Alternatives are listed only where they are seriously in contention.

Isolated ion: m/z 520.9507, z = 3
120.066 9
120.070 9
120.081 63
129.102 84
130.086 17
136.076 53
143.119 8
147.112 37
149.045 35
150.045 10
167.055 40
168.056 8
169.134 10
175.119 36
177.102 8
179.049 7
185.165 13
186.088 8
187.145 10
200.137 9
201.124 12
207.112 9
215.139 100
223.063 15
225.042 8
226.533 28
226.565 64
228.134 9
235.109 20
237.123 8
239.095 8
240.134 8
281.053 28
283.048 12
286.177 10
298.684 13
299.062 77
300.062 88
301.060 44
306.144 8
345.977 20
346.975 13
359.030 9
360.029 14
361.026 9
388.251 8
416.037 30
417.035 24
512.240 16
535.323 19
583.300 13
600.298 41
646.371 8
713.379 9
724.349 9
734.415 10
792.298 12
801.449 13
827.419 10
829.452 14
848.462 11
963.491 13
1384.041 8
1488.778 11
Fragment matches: 129.102: y1-H2O | 120.081: Imm-F | 600.298: b5 | 147.112: y1 | 535.323: y5 | 130.086: y1-NH3 | 848.462: y8 | 827.419: b7 | 734.415: y7 | 713.379: b6 | 388.251: y4
Call: KLENDINAQFAAVK (90%)
Mods: none; Elemental formula: C69H113N19O22; Monoisotopic mass: 1559.8308 Da; Backbone bonds with an ion: 6 of 13; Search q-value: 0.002; Species: Fervidobacterium changbaicum; Residues the ladder does not order: K1-D5, A8-Q9, A11-V13

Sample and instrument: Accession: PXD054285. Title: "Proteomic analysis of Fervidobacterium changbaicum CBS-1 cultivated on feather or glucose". Material from Fervidobacterium changbaicum was analysed. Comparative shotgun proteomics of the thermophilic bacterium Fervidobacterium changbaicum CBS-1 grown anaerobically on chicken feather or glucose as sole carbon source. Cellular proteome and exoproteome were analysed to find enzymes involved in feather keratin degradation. Experimental condition: strain: CBS-1; genome: CP026721. Proteins were proteolysed with trypsin. The mass spectrometer used for acquisition was Orbitrap Exploris 480.